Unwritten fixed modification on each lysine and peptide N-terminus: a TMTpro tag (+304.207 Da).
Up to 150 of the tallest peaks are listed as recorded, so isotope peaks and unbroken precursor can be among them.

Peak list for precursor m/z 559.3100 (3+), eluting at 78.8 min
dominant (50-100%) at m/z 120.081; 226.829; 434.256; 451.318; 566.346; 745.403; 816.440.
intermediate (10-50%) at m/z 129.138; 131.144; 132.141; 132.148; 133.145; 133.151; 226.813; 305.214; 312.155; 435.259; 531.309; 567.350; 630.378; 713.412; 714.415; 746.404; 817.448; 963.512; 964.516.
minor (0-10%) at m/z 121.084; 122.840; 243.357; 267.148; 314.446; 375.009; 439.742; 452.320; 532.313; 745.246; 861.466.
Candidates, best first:
1) EPVDAFFDK 0.99
Modifications: only the fixed ones
Molecular formula: C66[13C]14H120N12[15N]4O22
Monoisotopic mass: 1674.9114 Da
Mass error: -1.9 ppm
Backbone bonds with an ion: 8 of 8
Measured neutral mass: 1674.908 Da
Order not fixed by the main ion series: none
What each peak is:
| m/z | ion |
|---|---|
| 745.403 | b4+ |
| 434.256 | b1+ |
| 120.081 | imm(F) |
| 566.346 | y2+ |
| 816.440 | b5+ |
| 451.318 | y1+ |
| 713.412 | y3+ |
| 746.404 | b4+ isotope |
| 133.145 | reporter ion |
| 129.138 | reporter ion |
| 132.148 | reporter ion |
| 817.448 | b5+ isotope |
| 567.350 | y2+ isotope |
| 312.155 | PVD internal |
| 131.144 | reporter ion |
| 531.309 | b2+ |
| 132.141 | reporter ion |
| 435.259 | b1+ isotope |
| 714.415 | y3+ isotope |
| 305.214 | intact tag |
| 630.378 | b3+ |
| 964.516 | b6+ isotope |
| 963.512 | b6+ |
| 133.151 | reporter ion |
| 121.084 | imm(F) isotope |
| 452.320 | y1+ isotope |
| 532.313 | b2+ isotope |

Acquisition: Cleavage enzyme: trypsin. Spectrometer: Orbitrap Fusion Lumos.